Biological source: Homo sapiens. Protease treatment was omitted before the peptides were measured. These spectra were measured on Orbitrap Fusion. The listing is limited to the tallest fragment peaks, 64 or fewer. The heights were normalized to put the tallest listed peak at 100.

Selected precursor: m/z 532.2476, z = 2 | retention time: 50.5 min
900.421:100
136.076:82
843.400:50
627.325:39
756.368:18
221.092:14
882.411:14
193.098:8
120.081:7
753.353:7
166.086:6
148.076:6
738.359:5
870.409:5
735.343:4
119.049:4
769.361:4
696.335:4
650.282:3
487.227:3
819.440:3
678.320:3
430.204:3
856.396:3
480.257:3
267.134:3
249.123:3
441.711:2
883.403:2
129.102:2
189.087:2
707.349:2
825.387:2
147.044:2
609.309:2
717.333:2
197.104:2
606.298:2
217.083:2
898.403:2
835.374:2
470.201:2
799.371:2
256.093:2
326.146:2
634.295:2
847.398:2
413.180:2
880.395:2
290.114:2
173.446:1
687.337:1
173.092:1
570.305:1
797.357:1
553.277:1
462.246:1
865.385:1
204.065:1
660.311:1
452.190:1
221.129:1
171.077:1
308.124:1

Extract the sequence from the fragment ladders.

Precursor m/z 532.2476 at 2+ works out to 1062.481 Da neutral mass.

Beginning at water plus a proton (19.018), read the y ions from the C-terminus:
y1 166.086: +147.068 = F
y2 267.134: +101.048 = T
y4 570.305: +303.171 = a mass that would fit F + R
y5 627.325: +57.020 = G
y6 756.368: +129.043 = E
y7 843.400: +87.032 = S
y8 900.421: +57.021 = G
Intact peptide (MH+) less the final y ion: 163.07 = Y

b series from the N-terminal end, starting value H+ (1.007):
b2 221.092: +220.085 = a mass that would fit G + Y
b3 308.124: +87.032 = S
b ion 797.357: +489.233 = residues left unassigned
b ion 898.403: +101.046 = T
The gap from the last b ion to the whole peptide (MH+, less water) is 147.07, which corresponds to F

Partial sequence: YGSEG{303.171}TF.

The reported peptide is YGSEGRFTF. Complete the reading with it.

303.171: RF, 303.170 by calculation
The whole peptide comes to 1062.477 Da, against 1062.481 measured.

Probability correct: 99%
Ions assigned:
120.081	Imm-F
136.076	Imm-Y
148.076	y1-H2O+
166.086	y1+
189.087	SE-CO internal
193.098	a2+
217.083	SE internal
221.092	b2+
249.123	y2-H2O+
267.134	y2+
290.114	b3-H2O+
308.124	b3+
430.204	SEGR internal
441.711	y8-H2O++
462.246	GRFT internal
553.277	y4-NH3+
570.305	y4+
609.309	y5-H2O+
627.325	y5+
738.359	y6-H2O+
756.368	y6+
769.361	a7+
797.357	b7+
825.387	y7-H2O+
843.400	y7+
870.409	a8+
880.395	b8-H2O+
882.411	y8-H2O+
883.403	y8-NH3+
898.403	b8+
900.421	y8+